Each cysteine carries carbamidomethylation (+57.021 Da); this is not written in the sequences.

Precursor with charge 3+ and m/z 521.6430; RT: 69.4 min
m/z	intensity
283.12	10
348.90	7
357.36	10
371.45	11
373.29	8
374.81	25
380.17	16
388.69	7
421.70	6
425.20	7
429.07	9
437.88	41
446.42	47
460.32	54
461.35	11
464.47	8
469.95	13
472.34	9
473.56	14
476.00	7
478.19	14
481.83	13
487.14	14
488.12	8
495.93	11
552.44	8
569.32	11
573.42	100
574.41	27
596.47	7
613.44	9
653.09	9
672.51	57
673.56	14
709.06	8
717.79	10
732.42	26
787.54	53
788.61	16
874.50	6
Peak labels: 373.29 -> y3, 388.69 -> b6^2, 446.42 -> b7^2, 460.32 -> y4, 461.35 -> y4 M+1, 476.00 -> y8^2, 495.93 -> b8^2, 552.44 -> b9^2, 573.42 -> y5, 574.41 -> y5 M+1, 613.44 -> b5, 672.51 -> y6, 673.56 -> y6 M+1, 787.54 -> y7, 788.61 -> y7 M+1, 874.50 -> b7-NH3
Candidates:
- KKLENYDVISLIK (confidence 0.99)
Monoisotopic mass: 1561.9079 Da; Error: -0.5 ppm; Cleavages seen: 6 of 12; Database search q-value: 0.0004; Protein: Adenine phosphoribosyltransferase (apt, Q601D6); Residues: 157-169; Species: Mesomycoplasma hyopneumoniae; Neutral mass: 1561.907 Da; Residues whose order the peaks leave open: K1-N5, L11-K13

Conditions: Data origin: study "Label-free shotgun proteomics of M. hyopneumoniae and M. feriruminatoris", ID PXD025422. Organisms in this study: Mesomycoplasma hyopneumoniae 232 and Mycoplasma feriruminatoris. Sample details: strain: 232; material: cells; medium: Hayflick medium without glucose with 0.5% sodium pyruvate; time: 48 h growth. The enzyme used for digestion was trypsin. Spectra from LTQ Orbitrap Velos, fragmentation method CID. Low-resolution MS/MS; allow 0.5 m/z on fragment masses.